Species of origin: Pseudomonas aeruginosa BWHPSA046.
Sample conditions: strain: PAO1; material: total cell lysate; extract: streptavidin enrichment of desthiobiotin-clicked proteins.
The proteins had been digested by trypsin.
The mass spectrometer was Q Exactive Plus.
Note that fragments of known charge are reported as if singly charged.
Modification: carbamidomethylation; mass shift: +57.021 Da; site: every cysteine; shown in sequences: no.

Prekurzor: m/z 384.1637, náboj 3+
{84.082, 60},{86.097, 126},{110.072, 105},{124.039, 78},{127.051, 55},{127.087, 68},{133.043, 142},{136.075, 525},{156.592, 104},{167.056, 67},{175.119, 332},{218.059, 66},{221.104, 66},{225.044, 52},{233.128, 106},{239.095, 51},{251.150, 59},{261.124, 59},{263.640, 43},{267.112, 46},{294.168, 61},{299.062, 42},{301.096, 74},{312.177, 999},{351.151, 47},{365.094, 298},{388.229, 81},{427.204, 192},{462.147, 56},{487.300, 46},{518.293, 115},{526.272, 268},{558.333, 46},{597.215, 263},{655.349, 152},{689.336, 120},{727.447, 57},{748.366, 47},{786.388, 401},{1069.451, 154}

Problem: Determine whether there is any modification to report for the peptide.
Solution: Yes, the peptide carries oxidation on M3.

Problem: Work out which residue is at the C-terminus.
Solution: R, arginine.

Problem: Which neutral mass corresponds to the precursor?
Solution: The expression (m/z − 1.00728) × 3 evaluates to 1149.469 Da.

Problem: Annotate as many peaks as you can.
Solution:
ion	m/z
y2	312.177
imm Y	136.075
y6	786.388
y1	175.119
b3	365.094
y4	526.272
y3	427.204
a1	133.043
y5	689.336
int(PY-CO)	233.128
imm H	110.072
y2 2+	156.592
b3-CH4SO	301.096
b2	218.059
y2-H2O	294.168
int(PY)	261.124
b4	462.147
y4 2+	263.640

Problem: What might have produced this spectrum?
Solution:
  CGM(+15.99)PYVDHR: 99%

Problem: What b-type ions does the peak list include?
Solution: b2, b3 and b4.

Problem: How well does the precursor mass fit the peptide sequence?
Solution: Expected m/z 384.1638; deviation -0.2 ppm.

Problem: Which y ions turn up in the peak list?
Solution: y1, y2, y3, y4, y5 and y6.